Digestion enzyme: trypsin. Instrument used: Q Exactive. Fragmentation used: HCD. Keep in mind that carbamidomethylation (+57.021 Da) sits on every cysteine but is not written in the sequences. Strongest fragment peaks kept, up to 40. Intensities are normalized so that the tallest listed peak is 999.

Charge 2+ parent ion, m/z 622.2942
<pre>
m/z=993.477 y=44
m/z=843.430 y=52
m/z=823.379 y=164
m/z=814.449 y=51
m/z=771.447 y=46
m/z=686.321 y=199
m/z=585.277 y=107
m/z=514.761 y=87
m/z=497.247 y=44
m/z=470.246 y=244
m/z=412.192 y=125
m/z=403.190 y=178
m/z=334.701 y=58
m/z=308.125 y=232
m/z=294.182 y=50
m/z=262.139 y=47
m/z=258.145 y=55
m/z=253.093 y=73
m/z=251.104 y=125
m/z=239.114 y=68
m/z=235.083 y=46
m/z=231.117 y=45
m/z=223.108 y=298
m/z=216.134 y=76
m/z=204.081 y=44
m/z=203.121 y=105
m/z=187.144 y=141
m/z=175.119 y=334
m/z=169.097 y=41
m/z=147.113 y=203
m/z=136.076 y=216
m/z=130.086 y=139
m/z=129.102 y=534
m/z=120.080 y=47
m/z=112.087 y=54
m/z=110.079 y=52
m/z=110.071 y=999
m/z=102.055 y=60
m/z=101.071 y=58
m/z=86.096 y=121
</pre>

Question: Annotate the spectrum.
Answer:
mz,ion
175.119,y1 +R
470.246,y4 +ASH
585.277,y5 +D
686.321,y6 +T
823.379,y7 +H
412.192,y7++
993.477,y9 +GL
497.247,y9++
251.104,b2 +SY
308.125,b3 +G
223.108,a2
239.114,int. HT
86.096,imm. L/I
110.071,imm. H
112.087,imm. R-NH3
136.076,imm. Y

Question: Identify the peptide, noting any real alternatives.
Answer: SYGLHTDASHR 99%

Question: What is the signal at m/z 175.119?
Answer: m/z 175.119: y1, the last residue (R), charge 1+.

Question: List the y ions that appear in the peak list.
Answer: y1, y4, y5, y6, y7 and y9.

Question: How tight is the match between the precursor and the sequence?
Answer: The calculated m/z equals 622.2944; accordingly, the error equals -0.2 ppm.